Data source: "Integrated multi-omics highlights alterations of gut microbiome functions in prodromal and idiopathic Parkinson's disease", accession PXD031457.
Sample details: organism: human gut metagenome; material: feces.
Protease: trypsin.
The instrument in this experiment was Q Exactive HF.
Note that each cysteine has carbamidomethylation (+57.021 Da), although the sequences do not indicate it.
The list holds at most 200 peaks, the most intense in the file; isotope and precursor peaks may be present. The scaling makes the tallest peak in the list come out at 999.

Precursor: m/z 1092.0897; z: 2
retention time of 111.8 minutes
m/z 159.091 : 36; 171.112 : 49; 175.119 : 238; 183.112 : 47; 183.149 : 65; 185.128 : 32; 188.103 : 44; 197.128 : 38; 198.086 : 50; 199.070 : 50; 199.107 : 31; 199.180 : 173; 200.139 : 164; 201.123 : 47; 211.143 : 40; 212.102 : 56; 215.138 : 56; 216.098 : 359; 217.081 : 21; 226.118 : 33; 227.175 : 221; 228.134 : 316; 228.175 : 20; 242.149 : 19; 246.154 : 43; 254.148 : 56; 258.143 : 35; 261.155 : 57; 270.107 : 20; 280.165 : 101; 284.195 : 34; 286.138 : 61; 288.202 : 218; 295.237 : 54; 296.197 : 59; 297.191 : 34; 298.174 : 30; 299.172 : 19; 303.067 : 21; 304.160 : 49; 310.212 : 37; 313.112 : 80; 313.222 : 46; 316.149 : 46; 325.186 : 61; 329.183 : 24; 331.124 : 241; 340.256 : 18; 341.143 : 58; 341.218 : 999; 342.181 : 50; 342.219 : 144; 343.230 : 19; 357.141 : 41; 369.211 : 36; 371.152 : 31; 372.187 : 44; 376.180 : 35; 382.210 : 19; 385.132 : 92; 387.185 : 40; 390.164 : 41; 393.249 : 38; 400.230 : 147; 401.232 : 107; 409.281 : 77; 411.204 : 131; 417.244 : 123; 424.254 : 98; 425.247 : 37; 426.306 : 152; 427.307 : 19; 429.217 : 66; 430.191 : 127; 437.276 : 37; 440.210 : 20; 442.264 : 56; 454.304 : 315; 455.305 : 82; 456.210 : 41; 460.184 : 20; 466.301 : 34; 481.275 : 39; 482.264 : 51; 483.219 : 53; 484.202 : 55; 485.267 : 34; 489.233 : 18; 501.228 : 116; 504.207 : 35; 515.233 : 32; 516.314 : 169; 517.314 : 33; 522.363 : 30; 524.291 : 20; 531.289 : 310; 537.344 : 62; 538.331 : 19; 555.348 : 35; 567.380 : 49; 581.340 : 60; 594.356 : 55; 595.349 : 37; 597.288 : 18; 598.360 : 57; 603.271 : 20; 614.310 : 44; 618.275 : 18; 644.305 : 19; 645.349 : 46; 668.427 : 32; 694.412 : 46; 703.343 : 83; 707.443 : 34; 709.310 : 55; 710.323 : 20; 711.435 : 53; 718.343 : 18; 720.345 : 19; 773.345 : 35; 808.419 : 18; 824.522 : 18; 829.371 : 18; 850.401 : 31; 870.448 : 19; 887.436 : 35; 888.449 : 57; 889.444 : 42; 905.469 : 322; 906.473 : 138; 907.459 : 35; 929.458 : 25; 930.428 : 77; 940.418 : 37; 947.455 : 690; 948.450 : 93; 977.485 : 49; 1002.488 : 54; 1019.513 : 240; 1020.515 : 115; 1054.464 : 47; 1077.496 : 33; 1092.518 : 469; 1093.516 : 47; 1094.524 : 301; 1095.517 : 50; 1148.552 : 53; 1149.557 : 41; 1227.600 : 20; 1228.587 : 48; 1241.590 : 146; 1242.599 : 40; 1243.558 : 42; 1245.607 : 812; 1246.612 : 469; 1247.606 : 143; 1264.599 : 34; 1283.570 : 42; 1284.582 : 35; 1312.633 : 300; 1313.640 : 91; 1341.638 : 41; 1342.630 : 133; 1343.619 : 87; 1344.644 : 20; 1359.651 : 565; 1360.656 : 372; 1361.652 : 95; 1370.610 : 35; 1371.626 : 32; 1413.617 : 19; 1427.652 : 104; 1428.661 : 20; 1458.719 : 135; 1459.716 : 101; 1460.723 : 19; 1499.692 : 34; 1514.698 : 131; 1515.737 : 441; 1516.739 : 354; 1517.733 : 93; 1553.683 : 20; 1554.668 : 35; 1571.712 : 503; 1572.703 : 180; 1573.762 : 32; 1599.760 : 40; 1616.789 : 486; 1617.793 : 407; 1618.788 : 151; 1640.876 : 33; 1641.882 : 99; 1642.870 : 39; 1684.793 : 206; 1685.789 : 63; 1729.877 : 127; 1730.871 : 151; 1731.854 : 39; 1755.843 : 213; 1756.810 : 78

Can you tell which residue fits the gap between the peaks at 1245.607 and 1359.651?
The separation is 114.044, consistent with asparagine (N) at residue mass 114.043.

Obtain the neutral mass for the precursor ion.
2182.165 Da = 2 × (m/z − 1.00728).

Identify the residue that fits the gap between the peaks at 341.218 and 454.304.
The residue mass of leucine or isoleucine (L/I) is 113.084, which matches the gap of 113.086.

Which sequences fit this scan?
IINLLTGVNPENPYEVELR
Match confidence: very high

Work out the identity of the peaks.
175.119 -> y1+, 197.128 -> internal-LT-H2O, 199.180 -> a2+, 200.139 -> internal-IN-CO, 212.102 -> internal-NP, 215.138 -> internal-LT, 227.175 -> b2+, 228.134 -> internal-IN, 258.143 -> internal-TGV, 288.202 -> y2+, 313.222 -> a3+, 341.143 -> internal-NPE, 341.218 -> b3+, 342.219 -> b3+ M+1, 372.187 -> internal-TGVN, 390.164 -> internal-PYE, 417.244 -> y3+, 426.306 -> a4+, 427.307 -> a4+ M+1, 437.276 -> b4-NH3+, 440.210 -> internal-VNPE, 442.264 -> internal-NLLT, 454.304 -> b4+, 455.305 -> b4+ M+1, 489.233 -> internal-PYEV, 504.207 -> internal-ENPY, 516.314 -> y4+, 517.314 -> y4+ M+1, 567.380 -> b5+, 618.275 -> internal-PYEVE, 645.349 -> y5+, 668.427 -> b6+, 707.443 -> b7-H2O+, 808.419 -> y6+, 824.522 -> b8+, 888.449 -> y7-NH3+, 889.444 -> y7-NH3+ M+1, 905.469 -> y7+, 906.473 -> y7+ M+1, 1002.488 -> y8-NH3+, 1019.513 -> y8+, 1020.515 -> y8+ M+1, 1148.552 -> y9+, 1149.557 -> y9+ M+1, 1227.600 -> y10-H2O+, 1228.587 -> y10-NH3+, 1245.607 -> y10+, 1246.612 -> y10+ M+1, 1247.606 -> y10+ M+2, 1341.638 -> y11-H2O+, 1342.630 -> y11-NH3+, 1359.651 -> y11+, 1360.656 -> y11+ M+1, 1361.652 -> y11+ M+2, 1458.719 -> y12+, 1459.716 -> y12+ M+1, 1460.723 -> y12+ M+2, 1515.737 -> y13+, 1516.739 -> y13+ M+1, 1517.733 -> y13+ M+2, 1599.760 -> y14-NH3+, 1616.789 -> y14+, 1617.793 -> y14+ M+1, 1618.788 -> y14+ M+2, 1729.877 -> y15+, 1730.871 -> y15+ M+1